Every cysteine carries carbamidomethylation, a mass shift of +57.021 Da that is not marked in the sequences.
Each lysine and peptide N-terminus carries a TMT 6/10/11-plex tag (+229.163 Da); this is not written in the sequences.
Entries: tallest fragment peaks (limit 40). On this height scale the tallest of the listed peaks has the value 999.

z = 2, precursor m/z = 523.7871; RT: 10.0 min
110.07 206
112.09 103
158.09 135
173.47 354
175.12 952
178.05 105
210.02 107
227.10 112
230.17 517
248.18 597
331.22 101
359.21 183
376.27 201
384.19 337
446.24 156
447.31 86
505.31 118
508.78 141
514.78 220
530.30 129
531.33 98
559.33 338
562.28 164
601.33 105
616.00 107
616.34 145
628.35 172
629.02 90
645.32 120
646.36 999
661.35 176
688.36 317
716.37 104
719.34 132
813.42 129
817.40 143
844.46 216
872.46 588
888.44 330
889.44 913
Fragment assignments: 175.12: y1 | 601.33: y5 | 688.36: y6 | 359.21: b1 | 446.24: b2 | 559.33: b3 | 646.36: b4 | 872.46: b6 | 158.09: y1-NH3 | 384.19: y3-NH3 | 628.35: b4-H2O | 331.22: a1 | 531.33: a3 | 844.46: a6 | 514.78: prec-H2O++ | 227.10: int. PE | 112.09: Imm-R-NH3 | 230.17: whole tag
Sequences that fit:
- ESLSPER - 98%
Modifications: only the fixed ones | Chemical formula: C41[13C]4H76N11[15N]O16 | Calculated mass: 1045.5607 Da | Bond coverage: 5 of 6 | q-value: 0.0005 | Neutral mass: 1045.560 Da | Order not fixed by the main ion series: P5-E6

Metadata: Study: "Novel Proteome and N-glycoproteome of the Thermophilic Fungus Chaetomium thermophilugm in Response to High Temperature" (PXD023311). Organism: Thermochaetoides thermophila. Experimental condition: strain: CGMCC 3.17990; material: mycelium; medium: CCM medium; time: 3 days growth; temperature: 30, 50 and 55 °C mixed in one TMT set; fraction: 1. Digest: trypsin. Note that the data were acquired on Q Exactive Plus with HCD fragmentation.